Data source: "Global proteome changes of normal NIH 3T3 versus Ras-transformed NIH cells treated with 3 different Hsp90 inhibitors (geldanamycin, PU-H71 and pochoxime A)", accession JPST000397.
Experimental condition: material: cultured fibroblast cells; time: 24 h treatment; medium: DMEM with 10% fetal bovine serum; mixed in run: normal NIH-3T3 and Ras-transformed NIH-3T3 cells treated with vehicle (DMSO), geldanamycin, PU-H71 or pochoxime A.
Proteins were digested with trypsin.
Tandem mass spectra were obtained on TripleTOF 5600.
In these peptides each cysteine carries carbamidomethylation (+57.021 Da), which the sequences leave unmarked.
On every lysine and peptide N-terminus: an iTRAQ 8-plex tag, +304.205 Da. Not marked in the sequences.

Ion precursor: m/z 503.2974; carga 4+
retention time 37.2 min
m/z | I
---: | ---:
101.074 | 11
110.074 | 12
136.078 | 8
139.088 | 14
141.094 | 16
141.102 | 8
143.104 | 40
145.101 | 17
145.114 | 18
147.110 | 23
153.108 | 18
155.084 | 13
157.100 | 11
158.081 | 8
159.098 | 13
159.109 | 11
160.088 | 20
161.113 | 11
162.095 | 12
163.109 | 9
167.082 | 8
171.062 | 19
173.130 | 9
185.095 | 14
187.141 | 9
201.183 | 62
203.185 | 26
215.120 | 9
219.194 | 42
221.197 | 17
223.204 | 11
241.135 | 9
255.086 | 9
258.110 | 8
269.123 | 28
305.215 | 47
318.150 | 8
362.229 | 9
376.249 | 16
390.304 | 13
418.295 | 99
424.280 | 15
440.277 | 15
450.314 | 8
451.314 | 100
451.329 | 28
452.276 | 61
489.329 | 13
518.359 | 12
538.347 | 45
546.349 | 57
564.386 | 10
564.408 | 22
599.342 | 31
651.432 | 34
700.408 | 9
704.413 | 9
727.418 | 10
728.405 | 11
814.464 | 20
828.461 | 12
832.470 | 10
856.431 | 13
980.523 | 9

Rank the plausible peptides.
1) IQPGNPSFTLSLK [0.99]

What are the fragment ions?
- 451.314: y(1)
- 564.408: y(2)
- 651.432: y(3)
- 418.295: b(1)
- 546.349: b(2)
- 814.464: b(5)
- 424.280: y(5)-H2O^2
- 980.523: b(7)-H2O
- 390.304: a(1)
- 518.359: a(2)
- 269.123: int. PGN